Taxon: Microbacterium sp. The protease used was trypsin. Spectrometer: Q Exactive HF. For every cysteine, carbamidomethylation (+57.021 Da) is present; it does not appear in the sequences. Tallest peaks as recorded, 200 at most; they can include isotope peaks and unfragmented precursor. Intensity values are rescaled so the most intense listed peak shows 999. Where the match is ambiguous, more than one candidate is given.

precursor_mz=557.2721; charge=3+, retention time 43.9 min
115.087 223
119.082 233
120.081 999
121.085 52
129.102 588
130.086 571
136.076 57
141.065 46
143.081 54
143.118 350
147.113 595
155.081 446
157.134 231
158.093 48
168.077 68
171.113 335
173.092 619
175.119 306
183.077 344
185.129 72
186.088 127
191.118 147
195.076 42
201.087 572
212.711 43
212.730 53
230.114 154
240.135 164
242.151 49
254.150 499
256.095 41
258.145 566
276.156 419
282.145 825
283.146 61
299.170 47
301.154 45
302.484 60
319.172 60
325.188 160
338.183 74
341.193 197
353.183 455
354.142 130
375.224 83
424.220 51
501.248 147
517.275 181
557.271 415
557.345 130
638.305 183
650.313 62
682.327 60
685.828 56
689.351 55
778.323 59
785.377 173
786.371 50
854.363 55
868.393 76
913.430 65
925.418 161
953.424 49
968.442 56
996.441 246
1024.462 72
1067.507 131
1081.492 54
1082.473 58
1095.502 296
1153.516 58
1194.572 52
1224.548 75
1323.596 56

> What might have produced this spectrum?
EAVAAFGRGECFVEK
P(correct): 0.99

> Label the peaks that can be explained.
| m/z | ion |
|---|---|
| 120.081 | F immonium |
| 282.145 | b_3-18 |
| 173.092 | a_2 |
| 147.113 | y_1 |
| 129.102 | y_1-18 |
| 201.087 | b_2 |
| 130.086 | y_1-17 |
| 258.145 | y_2-18 |
| 353.183 | b_4-18 |
| 276.156 | y_2 |
| 557.271 | prec^3 |
| 143.118 | int. AV-28 |
| 183.077 | b_2-18 |
| 171.113 | int. AV |
| 115.087 | int. AA-28 |
| 375.224 | y_3 |
| 868.393 | y_7 |
| 650.313 | y_11^2 |
| 283.146 | b_3-18 M+1 |
| 682.327 | y_5 |
| 685.828 | y_12^2 |
| 143.081 | int. AA |
| 1081.492 | y_9 |
| 121.085 | F immonium M+1 |
| 424.220 | b_5-18 |
| 242.151 | int. AVA |

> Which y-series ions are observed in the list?
y1, y2, y3, y5, y7, y9, y11 and y12.

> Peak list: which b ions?
b2.

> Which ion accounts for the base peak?
m/z 120.081 is assigned as F immonium, that is, the immonium ion of phenylalanine.